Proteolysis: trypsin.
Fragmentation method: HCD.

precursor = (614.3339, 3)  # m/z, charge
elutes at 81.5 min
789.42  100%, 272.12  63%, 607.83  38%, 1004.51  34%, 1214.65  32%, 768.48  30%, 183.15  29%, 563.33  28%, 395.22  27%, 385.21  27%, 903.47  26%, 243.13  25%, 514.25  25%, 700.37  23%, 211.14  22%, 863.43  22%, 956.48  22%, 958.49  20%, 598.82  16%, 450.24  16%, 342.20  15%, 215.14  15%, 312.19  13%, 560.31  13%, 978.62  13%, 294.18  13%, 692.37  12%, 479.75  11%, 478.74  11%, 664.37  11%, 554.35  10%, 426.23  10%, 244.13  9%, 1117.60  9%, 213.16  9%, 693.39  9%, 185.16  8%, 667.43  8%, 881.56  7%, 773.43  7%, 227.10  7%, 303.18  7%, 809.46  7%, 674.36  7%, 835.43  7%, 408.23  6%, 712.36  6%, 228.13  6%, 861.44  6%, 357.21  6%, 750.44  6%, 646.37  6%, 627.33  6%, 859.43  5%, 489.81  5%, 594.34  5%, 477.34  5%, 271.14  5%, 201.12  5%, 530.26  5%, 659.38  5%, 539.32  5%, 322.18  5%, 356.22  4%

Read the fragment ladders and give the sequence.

For precursor m/z 614.3339 and charge 3+: neutral mass 1839.980 Da.

y series from the C-terminal end, starting value H2O + H+ (19.018):
y2 303.18: +284.16 = a gap, perhaps Q + R
y3 450.24: +147.06 = F
y4 563.33: +113.09 = L/I
y5 692.37: +129.04 = E
y6 789.42: +97.05 = P
y7 903.47: +114.05 = N
y8 1004.51: +101.04 = T
y9 1117.60: +113.09 = L/I
y10 1214.65: +97.05 = P
From: last y ion; to: whole peptide (MH+); difference: 626.34 = a gap, not read here

b ladder as read from the N-terminus, with a proton (1.007) as the base:
b2 272.12: +271.11 = a gap, perhaps D + R
b3 385.21: +113.09 = L/I
b4 514.25: +129.04 = E
b5 627.33: +113.08 = L/I

Sequence with mass gaps: <271.11>LELPLTNPELF<284.16>. Leu and Ile weigh the same, so both are written L.

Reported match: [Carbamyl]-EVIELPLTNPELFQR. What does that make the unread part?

Gap 271.11 -> [Carbamyl]-EV (271.117)
Gap 284.16 -> QR (284.160)
Whole peptide: calculated 1839.973 Da, measured 1839.980.

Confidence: 99%
Ions assigned: 183.15 = int. LP-CO, 185.16 = int. VI-CO, 211.14 = int. LP, 213.16 = int. VI, 215.14 = int. LT, 227.10 = int. PE, 243.13 = int. IE, 244.13 = a2, 272.12 = b2, 294.18 = int. PLT-H2O, 303.18 = y2, 312.19 = int. PLT, 342.20 = int. VIE, 356.22 = int. IEL, 357.21 = a3, 385.21 = b3, 395.22 = y6(2+), 426.23 = int. PLTN, 450.24 = y3, 514.25 = b4, 563.33 = y4, 598.82 = y10-H2O(2+), 607.83 = y10(2+), 627.33 = b5, 664.37 = y11(2+), 674.36 = y5-H2O, 692.37 = y5, 789.42 = y6, 903.47 = y7, 1004.51 = y8, 1117.60 = y9, 1214.65 = y10